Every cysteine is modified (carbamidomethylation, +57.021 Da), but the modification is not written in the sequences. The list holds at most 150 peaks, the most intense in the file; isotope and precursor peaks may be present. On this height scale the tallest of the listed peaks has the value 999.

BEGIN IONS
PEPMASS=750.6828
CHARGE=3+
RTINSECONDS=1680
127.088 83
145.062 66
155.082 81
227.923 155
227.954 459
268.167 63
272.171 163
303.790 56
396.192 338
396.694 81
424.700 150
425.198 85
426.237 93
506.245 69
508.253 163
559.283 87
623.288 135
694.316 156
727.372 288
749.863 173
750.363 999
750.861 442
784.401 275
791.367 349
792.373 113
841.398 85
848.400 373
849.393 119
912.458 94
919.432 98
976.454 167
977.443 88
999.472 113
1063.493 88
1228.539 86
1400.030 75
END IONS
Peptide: SAPGLGPGSSSTSTSGAGPADSVM(+15.99)R, probability 90%
Elemental formula: C89H148N28O38S; Monoisotopic mass: 2249.0230 Da; Mass error: +1.6 ppm; Matched intensity: 54%; Backbone bonds with an ion: 10 of 24; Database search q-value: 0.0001; Organism: Heterocephalus glaber; Stretches of unproven order: S1-L5, G6-T12, S13-T14, S22-R25
Matched peaks:
m/z 127.088: PG-CO internal
m/z 145.062: GS internal
m/z 155.082: PG internal
m/z 268.167: PGL internal
m/z 396.192: y7++
m/z 396.694: y7++ isotope
m/z 424.700: y8++
m/z 425.198: y8++ isotope
m/z 426.237: b5
m/z 508.253: y4
m/z 559.283: y5-CH4SO
m/z 623.288: y5
m/z 694.316: y6
m/z 727.372: y7-CH4SO
m/z 784.401: y8-CH4SO
m/z 791.367: y7
m/z 792.373: y7 isotope
m/z 848.400: y8
m/z 912.458: y10-CH4SO
m/z 919.432: y9
m/z 976.454: y10
m/z 999.472: b12
m/z 1063.493: y11

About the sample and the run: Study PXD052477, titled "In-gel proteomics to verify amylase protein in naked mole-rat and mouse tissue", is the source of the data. Organisms in this study: Mus musculus and Heterocephalus glaber. Sample conditions: extract: in-gel tryptic digest. Cleaved with trypsin. Instrument: Orbitrap Exploris 480; fragmentation: HCD.